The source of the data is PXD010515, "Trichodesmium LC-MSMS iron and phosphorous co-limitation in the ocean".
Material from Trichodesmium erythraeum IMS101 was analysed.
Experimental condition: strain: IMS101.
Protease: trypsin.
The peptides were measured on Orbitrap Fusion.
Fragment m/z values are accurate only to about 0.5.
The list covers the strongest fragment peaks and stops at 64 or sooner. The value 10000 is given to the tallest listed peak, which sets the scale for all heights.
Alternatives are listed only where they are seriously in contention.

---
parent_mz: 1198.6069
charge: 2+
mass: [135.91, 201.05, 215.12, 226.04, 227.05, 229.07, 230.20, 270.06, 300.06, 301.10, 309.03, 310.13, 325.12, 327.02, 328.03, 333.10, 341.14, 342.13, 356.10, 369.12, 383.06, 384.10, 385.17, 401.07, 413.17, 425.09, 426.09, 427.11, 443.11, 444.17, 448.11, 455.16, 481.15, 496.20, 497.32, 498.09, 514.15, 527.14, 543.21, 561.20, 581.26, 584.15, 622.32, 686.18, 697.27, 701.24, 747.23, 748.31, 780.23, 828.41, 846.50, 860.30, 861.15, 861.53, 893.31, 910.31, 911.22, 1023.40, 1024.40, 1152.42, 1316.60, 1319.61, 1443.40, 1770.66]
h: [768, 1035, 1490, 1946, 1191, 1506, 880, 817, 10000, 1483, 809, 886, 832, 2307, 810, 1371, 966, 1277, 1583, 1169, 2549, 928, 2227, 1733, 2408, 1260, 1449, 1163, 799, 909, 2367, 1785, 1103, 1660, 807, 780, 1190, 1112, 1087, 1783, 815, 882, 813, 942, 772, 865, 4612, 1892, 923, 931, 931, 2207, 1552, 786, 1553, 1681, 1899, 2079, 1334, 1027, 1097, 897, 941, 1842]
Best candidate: IADLLTPQTGAYYEIWLDGEK
Confidence in the match: good, 85%
Competing matches: other (speculative, 15%)
Mods: none
Calculated mass: 2395.1947 Da
Backbone bonds with an ion: 8 of 20
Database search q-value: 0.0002
From protein: Sulfite reductase [ferredoxin] (Tery_3544, Q10YP3)
Protein positions: 172-192
Protein's organism: Trichodesmium erythraeum
Order not shown by the fragments: I1-D3, L5-Y12, Y13-E14, G19-K21
Explained peaks: 135.91 = Y immonium, 300.06 = b(3), 333.10 = y(3), 385.17 = a(4), 413.17 = b(4), 448.11 = y(4), 543.21 = y(5)-H2O, 561.20 = y(5), 747.23 = y(6), 748.31 = y(6) isotope, 860.30 = y(7), 861.15 = y(7) isotope, 1152.42 = y(9)